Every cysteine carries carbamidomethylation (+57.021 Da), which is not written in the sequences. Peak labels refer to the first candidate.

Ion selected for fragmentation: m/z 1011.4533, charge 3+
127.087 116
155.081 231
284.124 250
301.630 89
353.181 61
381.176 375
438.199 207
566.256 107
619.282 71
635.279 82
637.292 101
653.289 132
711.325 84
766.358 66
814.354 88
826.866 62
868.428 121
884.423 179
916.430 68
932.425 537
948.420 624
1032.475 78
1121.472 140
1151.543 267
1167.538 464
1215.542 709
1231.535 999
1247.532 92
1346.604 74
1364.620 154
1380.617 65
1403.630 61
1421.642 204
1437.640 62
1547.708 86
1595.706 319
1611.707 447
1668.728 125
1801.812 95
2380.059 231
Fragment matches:
ion	m/z
a2	127.09
b2	155.08
internal PGE	284.12
internal PPGE	381.18
internal PGEPG	438.20
b7	566.26
b8-H2O	635.28
b8	653.29
y10-CH4SO	884.42
y10	948.42
b12	1032.48
y13-CH4SO	1167.54
y13	1231.54
b15-H2O	1346.60
b15	1364.62
b16-H2O	1403.63
b16	1421.64
y17-CH4SO	1547.71
y17	1611.71
y18	1668.73
b20	1801.81
y25	2380.06
Sequence: GPP[+15.9949]GPSGSPGPQGFQGPPGEPGEP[+15.9949]GSSGAM[+15.9949]GPR
Certainty: 0.25
Lower-ranked matches: GPPGP[+15.9949]SGSPGPQGFQGPPGEP[+15.9949]GEP[+15.9949]GSSGAMGPR (confidence 0.05); something else (confidence 0.70)
The doubt is over which residue is modified.
Measured neutral mass: 3031.338 Da

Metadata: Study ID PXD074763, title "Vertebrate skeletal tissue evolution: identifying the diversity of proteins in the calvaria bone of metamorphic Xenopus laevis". Sample species: Xenopus laevis. Stage NF60 calvaria cleaned with collagenase/trypsin and dried, chondroitinase-treated, then extracted sequentially with 4 M guanidine (E1) and 0.5 M EDTA (E2). SP3 cleanup and trypsin digestion, reversed-phase nanoLC on UltiMate 3000 with Q Exactive HF-X, HCD. The sample: material: calvaria bone (frontoparietal); time: stage NF60 (metamorphic tadpole). The protease here was trypsin. Recorded on Q Exactive HF-X. The software merged each recognised isotope cluster into one peak at charge 1.